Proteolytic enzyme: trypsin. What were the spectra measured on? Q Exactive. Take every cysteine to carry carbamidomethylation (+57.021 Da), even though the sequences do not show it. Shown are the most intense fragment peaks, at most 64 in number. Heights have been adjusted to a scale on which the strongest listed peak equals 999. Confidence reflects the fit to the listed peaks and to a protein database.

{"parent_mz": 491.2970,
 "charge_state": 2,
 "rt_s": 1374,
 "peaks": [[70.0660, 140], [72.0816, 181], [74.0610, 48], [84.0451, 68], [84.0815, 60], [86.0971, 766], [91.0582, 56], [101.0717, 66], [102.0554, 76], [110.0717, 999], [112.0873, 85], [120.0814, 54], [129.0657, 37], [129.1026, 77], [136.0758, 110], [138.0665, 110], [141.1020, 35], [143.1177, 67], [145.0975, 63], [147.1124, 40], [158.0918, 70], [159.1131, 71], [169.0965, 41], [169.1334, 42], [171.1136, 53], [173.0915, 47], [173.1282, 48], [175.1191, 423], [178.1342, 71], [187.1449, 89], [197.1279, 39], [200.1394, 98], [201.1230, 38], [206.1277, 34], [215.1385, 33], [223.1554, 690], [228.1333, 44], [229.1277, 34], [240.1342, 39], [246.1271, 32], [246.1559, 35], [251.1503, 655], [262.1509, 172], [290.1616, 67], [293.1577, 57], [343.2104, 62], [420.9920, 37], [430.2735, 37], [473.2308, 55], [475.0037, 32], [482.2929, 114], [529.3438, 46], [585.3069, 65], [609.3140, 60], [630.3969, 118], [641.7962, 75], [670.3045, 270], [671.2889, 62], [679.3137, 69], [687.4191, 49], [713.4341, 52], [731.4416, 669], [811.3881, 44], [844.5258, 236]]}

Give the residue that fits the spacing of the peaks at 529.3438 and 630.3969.
The gap amounts to 101.0531; the matching residue is threonine (T) at residue mass 101.0477.

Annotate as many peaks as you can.
175.12 y1 | 246.16 y2 | 430.27 y4 | 529.34 y5 | 630.40 y6 | 731.44 y7 | 844.53 y8 | 251.15 b2 | 158.09 y1-NH3 | 229.13 y2-NH3 | 713.43 y7-H2O | 223.16 a2 | 482.29 precursor-H2O++ | 143.12 int VA-CO | 171.11 int VA | 173.13 int TV-CO | 187.14 int LT-CO | 197.13 int LT-H2O | 201.12 int TV | 215.14 int LT | 72.08 imm(V) | 74.06 imm(T) | 86.10 imm(L/I) | 110.07 imm(H) | 112.09 imm(R-NH3)

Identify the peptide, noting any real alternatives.
HLTTVALAR, firm

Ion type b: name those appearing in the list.
b2.